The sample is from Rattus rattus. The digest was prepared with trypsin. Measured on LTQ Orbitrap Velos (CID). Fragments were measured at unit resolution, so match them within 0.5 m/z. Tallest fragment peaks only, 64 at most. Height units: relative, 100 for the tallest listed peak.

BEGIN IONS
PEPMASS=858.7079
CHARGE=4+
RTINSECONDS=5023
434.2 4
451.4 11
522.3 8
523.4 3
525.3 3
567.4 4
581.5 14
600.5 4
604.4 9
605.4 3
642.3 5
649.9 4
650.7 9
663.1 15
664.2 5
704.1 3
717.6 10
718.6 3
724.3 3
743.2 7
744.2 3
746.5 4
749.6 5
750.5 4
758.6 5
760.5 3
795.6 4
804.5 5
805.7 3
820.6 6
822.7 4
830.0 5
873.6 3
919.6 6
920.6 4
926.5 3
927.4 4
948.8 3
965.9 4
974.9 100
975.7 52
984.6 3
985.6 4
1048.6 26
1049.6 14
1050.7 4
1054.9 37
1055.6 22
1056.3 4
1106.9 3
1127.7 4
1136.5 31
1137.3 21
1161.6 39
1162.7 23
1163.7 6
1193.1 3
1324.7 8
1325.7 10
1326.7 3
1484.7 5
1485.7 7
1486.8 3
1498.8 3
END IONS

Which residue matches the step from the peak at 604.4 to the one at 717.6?
The distance between the peaks is 113.2, which fits the residue mass of leucine or isoleucine (L/I), 113.1.

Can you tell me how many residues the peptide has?
26 amino acid residues.

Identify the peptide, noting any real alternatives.
  [+304.2054]-EGILSDEIYC[+57.0215]PPETAVLLGSYAVQAK[+304.2054], probability 0.99

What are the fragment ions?
451.4	y1
522.3	y2
749.6	y4
820.6	y5
1127.7	y8
974.9	y16++
1054.9	y17++
1136.5	y18++
434.2	b1
604.4	b3
717.6	b4
804.5	b5
919.6	b6
1048.6	b7
1161.6	b8
581.5	b8++
1324.7	b9
663.1	b9++
1484.7	b10
523.4	y2 13C
605.4	b3 13C
718.6	b4 13C
805.7	b5 13C
920.6	b6 13C
1049.6	b7 13C
1162.7	b8 13C

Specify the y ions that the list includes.
y1, y2, y4, y5, y8, y16, y17 and y18.